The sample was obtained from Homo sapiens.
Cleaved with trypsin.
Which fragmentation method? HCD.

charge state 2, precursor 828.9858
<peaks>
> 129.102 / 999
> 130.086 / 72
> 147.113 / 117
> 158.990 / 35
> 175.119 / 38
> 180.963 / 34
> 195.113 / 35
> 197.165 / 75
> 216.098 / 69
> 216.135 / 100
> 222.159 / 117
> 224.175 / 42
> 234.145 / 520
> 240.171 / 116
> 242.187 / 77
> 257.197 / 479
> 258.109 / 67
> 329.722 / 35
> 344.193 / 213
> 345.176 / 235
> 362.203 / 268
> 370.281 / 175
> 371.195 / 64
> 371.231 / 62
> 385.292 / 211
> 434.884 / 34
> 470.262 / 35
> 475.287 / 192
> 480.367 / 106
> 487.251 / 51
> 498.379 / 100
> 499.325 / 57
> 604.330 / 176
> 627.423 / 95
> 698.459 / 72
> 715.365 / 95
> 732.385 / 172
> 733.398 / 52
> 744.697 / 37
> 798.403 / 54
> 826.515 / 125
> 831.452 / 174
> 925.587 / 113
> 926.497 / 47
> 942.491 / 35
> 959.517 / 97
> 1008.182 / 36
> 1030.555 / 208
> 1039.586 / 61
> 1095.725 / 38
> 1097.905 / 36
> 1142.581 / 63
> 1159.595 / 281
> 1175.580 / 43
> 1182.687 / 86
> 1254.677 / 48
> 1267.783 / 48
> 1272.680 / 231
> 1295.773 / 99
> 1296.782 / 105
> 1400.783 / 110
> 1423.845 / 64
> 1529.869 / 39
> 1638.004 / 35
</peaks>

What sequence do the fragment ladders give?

From precursor m/z 828.9858 and charge 2+, the neutral mass comes to 1655.957 Da.

From a start of water plus a proton (19.018), the y ions read from the C-terminal end:
y1 147.113: +128.095 = K
y2 234.145: +87.032 = S
y3 362.203: +128.058 = Q
y4 475.287: +113.084 = L/I
y5 604.330: +129.043 = E
y6 732.385: +128.055 = Q
y7 831.452: +99.067 = V
y8 959.517: +128.065 = Q
y9 1030.555: +71.038 = A
y10 1159.595: +129.040 = E
y11 1272.680: +113.085 = L/I
y12 1400.783: +128.103 = K
The last y ion falls 256.18 short of MH+, which corresponds to maybe K + K

b-ion ladder, read starting at the N-terminus, from a single proton (1.007):
b2 257.197: +256.190 = maybe K + K
b3 385.292: +128.095 = K
b4 498.379: +113.087 = L/I
b5 627.423: +129.044 = E
b6 698.459: +71.036 = A
b7 826.515: +128.056 = Q
b8 925.587: +99.072 = V
b10 1182.687: +257.100 = possibly A + W, or C(+57.02) + P, or E + Q
b11 1295.773: +113.086 = L/I
From the final b ion to the whole peptide (MH+ minus water): 343.18 = residues not identified by this step

What the steps support is <gap 256.190>KLEAQVQELQSK; they leave the rest open. L stands for leucine or isoleucine, which have the same mass.

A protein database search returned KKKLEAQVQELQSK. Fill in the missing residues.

256.190 Da is KK, whose residues add up to 256.190.
The whole peptide comes to 1655.957 Da, against 1655.957 measured.

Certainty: 99%
Fragment matches:
y1: 147.113
y2: 234.145
y3: 362.203
y4: 475.287
y5: 604.330
y6: 732.385
y7: 831.452
y8: 959.517
y9: 1030.555
y10: 1159.595
y11: 1272.680
y12: 1400.783
b2: 257.197
b3: 385.292
b4: 498.379
b5: 627.423
b6: 698.459
b7: 826.515
b8: 925.587
b10: 1182.687
b11: 1295.773
y1-H2O: 129.102
y1-NH3: 130.086
y2-H2O: 216.135
y3-H2O: 344.193
y3-NH3: 345.176
y6-NH3: 715.365
y8-NH3: 942.491
y10-NH3: 1142.581
y11-H2O: 1254.677
b2-NH3: 240.171
b4-H2O: 480.367
int(QS): 216.098
int(KL): 242.187
int(QE): 258.109
int(KKL): 370.281
int(QEL): 371.195
int(KLE): 371.231
int(VQEL): 470.262
int(KKLE): 499.325
b11 M+1: 1296.782